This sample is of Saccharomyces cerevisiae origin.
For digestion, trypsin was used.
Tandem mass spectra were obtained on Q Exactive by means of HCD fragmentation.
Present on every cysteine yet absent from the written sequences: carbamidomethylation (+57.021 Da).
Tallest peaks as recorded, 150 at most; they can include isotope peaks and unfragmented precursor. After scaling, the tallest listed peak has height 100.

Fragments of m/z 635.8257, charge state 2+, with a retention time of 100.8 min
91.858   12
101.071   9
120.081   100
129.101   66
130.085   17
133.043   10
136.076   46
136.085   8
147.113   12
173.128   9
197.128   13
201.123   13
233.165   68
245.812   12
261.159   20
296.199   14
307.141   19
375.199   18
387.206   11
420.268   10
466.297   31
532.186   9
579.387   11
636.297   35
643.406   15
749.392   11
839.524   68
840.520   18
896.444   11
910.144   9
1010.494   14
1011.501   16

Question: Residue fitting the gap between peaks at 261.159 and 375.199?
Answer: The residue mass of asparagine (N) is 114.043, which matches the gap of 114.040.

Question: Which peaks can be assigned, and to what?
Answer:
| m/z | ion |
|---|---|
| 120.081 | immonium F |
| 129.101 | y1-H2O |
| 130.085 | y1-NH3 |
| 133.043 | immonium C(cam) |
| 147.113 | y1 |
| 173.128 | int(LS-CO) |
| 201.123 | int(LS) |
| 233.165 | a2 |
| 261.159 | b2 |
| 307.141 | y2 |
| 375.199 | b3 |
| 749.392 | y6 |
| 896.444 | y7 |
| 1010.494 | y8 |
| 1011.501 | y8+i |

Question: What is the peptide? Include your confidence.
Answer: IFNFLSELCK
Certainty: very strong

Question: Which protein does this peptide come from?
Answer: Inhibitory regulator protein IRA1 (IRA1, P18963), residues 1923 to 1932.

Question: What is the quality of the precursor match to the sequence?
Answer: The deviation from the calculated m/z of 635.8286 is -4.6 ppm.

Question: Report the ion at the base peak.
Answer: Identity of m/z 120.081: immonium F - the immonium ion of phenylalanine.